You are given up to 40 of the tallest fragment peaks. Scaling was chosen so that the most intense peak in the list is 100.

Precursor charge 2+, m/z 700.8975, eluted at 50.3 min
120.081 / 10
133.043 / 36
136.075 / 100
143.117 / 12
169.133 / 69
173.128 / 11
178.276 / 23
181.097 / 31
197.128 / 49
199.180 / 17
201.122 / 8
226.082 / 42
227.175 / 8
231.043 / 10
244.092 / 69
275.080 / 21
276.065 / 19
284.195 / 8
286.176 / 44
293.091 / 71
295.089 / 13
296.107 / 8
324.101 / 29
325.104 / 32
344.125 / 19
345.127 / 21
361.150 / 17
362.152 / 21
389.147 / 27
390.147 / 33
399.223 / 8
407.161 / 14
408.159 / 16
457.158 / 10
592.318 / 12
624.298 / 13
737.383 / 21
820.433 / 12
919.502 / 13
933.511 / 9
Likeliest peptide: GHAVNLLDVPVPVA
Probability: 75%
Precursor neutral mass: 1399.780 Da
Annotated peaks: y3 = 286.176 | b6 = 592.318 | b8 = 820.433 | b9 = 919.502

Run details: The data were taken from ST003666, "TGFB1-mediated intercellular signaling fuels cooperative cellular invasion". Source organism: Homo sapiens. Conditions of this sample: material: conditioned medium; strain: leader subpopulation. The digest was prepared with trypsin. Peptides were fragmented with HCD and the spectra were recorded on Thermo Orbitrap Fusion Lumos Tribrid.